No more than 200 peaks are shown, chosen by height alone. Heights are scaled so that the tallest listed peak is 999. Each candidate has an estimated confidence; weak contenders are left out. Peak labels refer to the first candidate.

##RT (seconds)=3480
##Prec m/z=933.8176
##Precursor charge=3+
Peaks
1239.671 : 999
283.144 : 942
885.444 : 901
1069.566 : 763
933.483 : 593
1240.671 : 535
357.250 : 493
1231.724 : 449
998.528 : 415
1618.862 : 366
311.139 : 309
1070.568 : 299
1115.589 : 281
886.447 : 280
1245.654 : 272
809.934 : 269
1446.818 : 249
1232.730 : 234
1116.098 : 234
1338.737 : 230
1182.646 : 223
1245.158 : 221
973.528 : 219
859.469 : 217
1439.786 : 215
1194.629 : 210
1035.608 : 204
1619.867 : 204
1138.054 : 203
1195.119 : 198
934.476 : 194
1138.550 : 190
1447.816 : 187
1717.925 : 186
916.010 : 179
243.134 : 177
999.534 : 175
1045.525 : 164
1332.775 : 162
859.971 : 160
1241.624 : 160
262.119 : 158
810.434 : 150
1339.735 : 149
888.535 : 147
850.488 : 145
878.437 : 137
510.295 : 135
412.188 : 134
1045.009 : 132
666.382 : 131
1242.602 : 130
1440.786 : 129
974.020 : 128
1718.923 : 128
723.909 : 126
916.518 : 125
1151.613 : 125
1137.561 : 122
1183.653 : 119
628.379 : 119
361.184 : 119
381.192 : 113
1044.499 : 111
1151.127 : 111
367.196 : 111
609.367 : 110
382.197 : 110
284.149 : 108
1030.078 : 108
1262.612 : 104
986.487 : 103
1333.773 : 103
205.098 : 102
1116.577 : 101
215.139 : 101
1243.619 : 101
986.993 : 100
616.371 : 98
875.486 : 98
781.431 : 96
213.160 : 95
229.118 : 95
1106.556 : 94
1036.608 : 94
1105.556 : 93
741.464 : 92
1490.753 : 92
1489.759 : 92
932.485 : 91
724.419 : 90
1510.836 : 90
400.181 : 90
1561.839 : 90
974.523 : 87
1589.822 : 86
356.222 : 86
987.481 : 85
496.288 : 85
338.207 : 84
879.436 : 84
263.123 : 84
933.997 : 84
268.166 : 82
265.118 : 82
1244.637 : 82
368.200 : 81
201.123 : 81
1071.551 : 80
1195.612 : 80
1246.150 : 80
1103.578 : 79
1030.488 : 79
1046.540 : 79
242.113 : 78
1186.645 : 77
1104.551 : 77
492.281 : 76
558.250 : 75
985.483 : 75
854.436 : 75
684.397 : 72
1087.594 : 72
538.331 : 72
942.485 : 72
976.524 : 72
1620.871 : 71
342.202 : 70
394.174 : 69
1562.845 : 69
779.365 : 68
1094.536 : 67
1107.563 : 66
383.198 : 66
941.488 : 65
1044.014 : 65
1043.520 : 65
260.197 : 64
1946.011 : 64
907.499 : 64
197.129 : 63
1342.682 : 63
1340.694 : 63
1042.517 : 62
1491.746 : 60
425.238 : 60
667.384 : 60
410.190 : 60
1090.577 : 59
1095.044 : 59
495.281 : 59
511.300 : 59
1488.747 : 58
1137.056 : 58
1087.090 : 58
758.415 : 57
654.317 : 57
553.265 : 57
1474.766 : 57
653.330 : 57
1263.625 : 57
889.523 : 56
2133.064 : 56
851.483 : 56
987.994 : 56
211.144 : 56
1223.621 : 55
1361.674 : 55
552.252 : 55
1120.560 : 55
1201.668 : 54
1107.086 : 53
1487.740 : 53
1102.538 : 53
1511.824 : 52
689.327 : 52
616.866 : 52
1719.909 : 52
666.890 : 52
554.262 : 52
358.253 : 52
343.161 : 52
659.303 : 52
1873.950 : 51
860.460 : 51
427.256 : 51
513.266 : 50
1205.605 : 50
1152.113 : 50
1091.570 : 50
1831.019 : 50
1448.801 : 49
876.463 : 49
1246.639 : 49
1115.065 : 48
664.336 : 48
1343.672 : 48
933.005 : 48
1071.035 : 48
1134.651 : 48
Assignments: y2 260.197 | a2 283.144 | a2 iso1 284.149 | b2 311.139 | internal LDI 342.202 | internal NLD 343.161 | y3 357.250 | y3 iso1 358.253 | b3-H2O 394.174 | internal GNLD 400.181 | b3 412.188 | b5-H2O 552.252 | y10++ 616.371 | y5 628.379 | y12++ 723.909 | y6 741.464 | y13++ 781.431 | y14++ 809.934 | y14++ iso1 810.434 | y15++ 859.469 | y15++ iso1 859.971 | y7 888.535 | y16-NH3++ 907.499 | y16++ 916.010 | y16++ iso1 916.518 | y17++ 973.528 | y18++ 1030.078 | y8 1035.608 | y8 iso1 1036.608 | y19++ 1087.090 | y19++ iso1 1087.594 | y20-NH3++ 1107.086 | y20++ 1115.589 | y20++ iso1 1116.098 | y21++ 1151.127 | y22++ 1194.629 | y10 1231.724 | y10 iso1 1232.730 | y23++ 1245.158 | y23++ iso1 1245.654 | y23++ iso2 1246.150 | y11 1332.775 | y11 iso1 1333.773 | y12 1446.818 | y12 iso1 1447.816 | y13 1561.839 | y13 iso1 1562.845 | y14 1618.862 | y14 iso1 1619.867 | y14 iso2 1620.871 | y15 1717.925 | y15 iso1 1718.923 | y16 1831.019
Peptide: FYTSAGNLDIVGN(deam)NTPVFFIRDPLK
Confidence in the match: 98%
Modified residues: deamidation on N13
Theoretical neutral mass: 2798.4279 Da
Error: +1.1 ppm
Backbone bonds with an ion: 20 of 24
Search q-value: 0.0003
From protein: Catalase (katA, Q0RKZ4)
Position in protein: 123-147
Species: Frankia alni

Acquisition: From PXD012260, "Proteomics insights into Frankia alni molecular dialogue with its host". The material is from Frankia alni ACN14a. The sample: strain: ACN14a. Digestion of the proteins employed trypsin. Data were collected on Q Exactive.